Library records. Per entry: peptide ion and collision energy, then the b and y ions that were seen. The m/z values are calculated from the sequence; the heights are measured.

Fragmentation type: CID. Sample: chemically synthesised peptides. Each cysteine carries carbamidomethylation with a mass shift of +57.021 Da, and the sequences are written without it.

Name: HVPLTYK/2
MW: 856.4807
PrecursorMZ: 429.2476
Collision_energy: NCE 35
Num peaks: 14
147.113 1 y1
224.139 1 b4++
237.135 48 b2
310.176 2 y2
311.184 1 y5++
356.195 1 b6++
360.718 1 y6++
411.224 2 y3
447.271 1 b4
524.308 1 y4
548.319 1 b5
621.361 100 y5
711.382 3 b6
720.429 8 y6

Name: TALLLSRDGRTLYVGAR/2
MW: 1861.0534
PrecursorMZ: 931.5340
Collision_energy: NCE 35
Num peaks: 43
286.176 1 b3
303.178 1 y3
399.260 1 b4
402.246 1 y4
464.267 1 b9++
468.275 1 y8++
496.785 1 y9++
512.344 1 b5
542.317 2 b10++
554.299 1 y10++
565.309 2 y5
592.841 1 b11++
599.376 1 b6
632.349 1 y11++
649.383 2 b12++
675.865 1 y12++
678.393 2 y6
730.915 1 b13++
732.408 1 y13++
755.477 5 b7
779.441 4 y7
780.449 4 b14++
788.950 14 y14++
808.960 2 b15++
844.478 100 b16++
845.492 24 y15++
870.504 32 b8
881.010 2 y16++
935.542 1 y8
992.564 21 y9
1083.627 6 b10
1107.591 4 y10
1184.675 1 b11
1263.692 1 y11
1297.759 1 b12
1350.724 1 y12
1460.822 1 b13
1463.808 1 y13
1559.890 1 b14
1576.892 1 y14
1616.912 1 b15
1687.949 1 b16
1689.976 1 y15

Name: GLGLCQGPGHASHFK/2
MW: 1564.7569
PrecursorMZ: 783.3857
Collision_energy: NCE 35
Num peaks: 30
228.134 6 b3
294.181 21 y2
341.218 8 b4
392.198 7 y7++
431.240 12 y3
469.236 11 y9++
489.235 2 b10++
501.249 7 b5
518.272 35 y4
568.269 3 b12++
589.309 44 y5
613.280 32 y11++
629.308 20 b6
636.799 57 b13++
686.329 7 b7
698.333 100 y13++
710.333 55 b14++
726.368 19 y6
840.403 5 b9
880.442 49 y8
937.464 65 y9
977.462 23 b10
1048.499 63 b11
1065.522 14 y10
1135.531 21 b12
1225.553 18 y11
1272.590 21 b13
1338.637 4 y12
1395.659 1 y13
1419.659 3 b14

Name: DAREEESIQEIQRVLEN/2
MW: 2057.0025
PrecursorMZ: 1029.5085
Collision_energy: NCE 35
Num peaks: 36
343.172 1 b3
375.187 1 y3
472.215 1 b4
474.256 1 y4
594.262 1 b10++
601.258 4 b5
621.346 1 y10++
630.357 1 y5
729.383 1 y12++
730.300 7 b6
758.416 1 y6
792.884 5 b13++
793.905 1 y13++
817.332 1 b7
842.418 2 b14++
858.426 1 y14++
871.500 3 y7
898.961 4 b15++
930.416 2 b8
936.477 1 y15++
963.482 100 b16++
971.995 68 y16++
1000.542 2 y8
1058.475 1 b9
1128.601 1 y9
1187.517 5 b10
1241.685 1 y10
1300.602 2 b11
1328.717 4 y11
1428.660 1 b12
1457.759 2 y12
1584.761 1 b13
1586.802 1 y13
1683.830 1 b14
1715.845 1 y14
1796.914 1 b15

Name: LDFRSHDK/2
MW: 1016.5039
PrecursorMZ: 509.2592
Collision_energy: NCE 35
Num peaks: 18
147.113 1 y1
229.118 1 b2
262.140 4 y2
310.164 1 b5++
376.187 1 b3
378.693 1 b6++
395.204 100 y6++
399.199 1 y3
436.206 12 b7++
452.717 6 y7++
486.231 3 y4
532.288 1 b4
619.320 1 b5
642.332 1 y5
756.379 7 b6
789.400 1 y6
871.406 15 b7
904.427 1 y7